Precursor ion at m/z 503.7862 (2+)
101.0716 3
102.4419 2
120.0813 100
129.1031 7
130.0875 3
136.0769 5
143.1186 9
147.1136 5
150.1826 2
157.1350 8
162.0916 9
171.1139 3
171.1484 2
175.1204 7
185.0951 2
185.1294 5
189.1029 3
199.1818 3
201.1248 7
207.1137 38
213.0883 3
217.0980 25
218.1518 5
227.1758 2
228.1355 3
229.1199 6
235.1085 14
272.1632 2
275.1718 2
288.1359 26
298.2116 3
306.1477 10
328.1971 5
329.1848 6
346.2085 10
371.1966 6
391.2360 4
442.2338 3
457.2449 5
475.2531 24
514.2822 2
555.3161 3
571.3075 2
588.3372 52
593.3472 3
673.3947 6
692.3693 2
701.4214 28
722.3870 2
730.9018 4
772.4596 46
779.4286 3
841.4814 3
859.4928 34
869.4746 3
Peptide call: FSAIIEQAK
Match confidence: 0.99
Other candidates: -
Modifications: none | Formula: C46H75N11O14 | Bond coverage: 8 of 8 | From protein: Hydroxylamine reductase (hcp, A0A8S0W699) | Position in protein: 348-356 | Organism: Acididesulfobacillus acetoxydans | Observed mass: 1005.558 Da | Cleavage: one end was not made by the enzyme | Order taken from the database: none
Peak annotations: 147.1136 [y(1)], 218.1518 [y(2)], 346.2085 [y(3)], 475.2531 [y(4)], 588.3372 [y(5)], 701.4214 [y(6)], 772.4596 [y(7)], 859.4928 [y(8)], 235.1085 [b(2)], 306.1477 [b(3)], 129.1031 [y(1)-H2O], 130.0875 [y(1)-NH3], 201.1248 [y(2)-NH3], 328.1971 [y(3)-H2O], 329.1848 [y(3)-NH3], 457.2449 [y(4)-H2O], 571.3075 [y(5)-NH3], 841.4814 [y(8)-H2O], 217.0980 [b(2)-H2O], 288.1359 [b(3)-H2O], 207.1137 [a(2)], 157.1350 [int AI-CO], 185.1294 [int AI], 199.1818 [int II-CO], 227.1758 [int II], 272.1632 [int SAI], 298.2116 [int AII], 371.1966 [int IEQ], 442.2338 [int IEQA], 101.0716 [imm Q], 120.0813 [imm F]

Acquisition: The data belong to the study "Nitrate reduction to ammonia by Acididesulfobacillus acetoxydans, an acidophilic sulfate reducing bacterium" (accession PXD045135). The sample material stems from Acididesulfobacillus acetoxydans. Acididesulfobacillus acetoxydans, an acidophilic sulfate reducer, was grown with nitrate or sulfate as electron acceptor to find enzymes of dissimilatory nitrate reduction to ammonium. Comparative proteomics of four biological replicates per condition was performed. Sample conditions: strain: DSM 29876; material: cells; medium: anoxic basal medium with glycerol and yeast extract; time: mid-exponential phase; treatment: nitrate as electron acceptor (20 mM nitrate). For digestion, trypsin was used. The peptide ions were fragmented by HCD; the mass spectrometer was Orbitrap Exploris 480.